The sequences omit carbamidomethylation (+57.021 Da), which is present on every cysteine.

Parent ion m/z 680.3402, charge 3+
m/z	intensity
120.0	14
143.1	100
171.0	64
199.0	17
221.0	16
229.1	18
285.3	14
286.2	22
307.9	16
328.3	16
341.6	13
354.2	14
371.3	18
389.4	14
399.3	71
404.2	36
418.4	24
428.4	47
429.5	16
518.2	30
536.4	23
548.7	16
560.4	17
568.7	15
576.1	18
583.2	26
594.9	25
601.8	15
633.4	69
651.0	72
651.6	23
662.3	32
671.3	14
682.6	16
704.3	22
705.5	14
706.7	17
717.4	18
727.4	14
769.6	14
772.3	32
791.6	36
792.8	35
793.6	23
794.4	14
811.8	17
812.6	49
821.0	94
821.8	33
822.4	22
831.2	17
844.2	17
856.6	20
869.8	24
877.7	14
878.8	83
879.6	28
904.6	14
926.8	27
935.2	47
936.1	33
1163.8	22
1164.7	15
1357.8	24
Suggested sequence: GLLDGLLGHGSDLSADEVDR
Probability: 99%
PTMs: none | Theoretical neutral mass: 2037.9967 Da | Precursor mass error: +1.0 ppm | Bond coverage: 11 of 19 | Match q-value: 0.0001 | Order not fixed by the main ion series: G1-L2, G5-L7, H9-D12, V18-R20
Peak labels:
  389.4 y3
  518.2 y4
  633.4 y5
  704.3 y6
  791.6 y7
  904.6 y8
  651.0 y12²⁺
  1357.8 y13
  821.0 y16²⁺
  878.8 y17²⁺
  935.2 y18²⁺
  171.0 b2
  399.3 b4
  682.6 b7
  568.7 b12²⁺
  143.1 a2
  371.3 y3-H2O or a4

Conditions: The material is from Methylorubrum extorquens PA1. Sample conditions: strain: PA1; material: bacterial cells. Proteins were subjected to digestion with trypsin. Spectra were recorded on Orbitrap Fusion using HCD fragmentation. Fragments were measured at unit resolution, so match them within 0.5 m/z.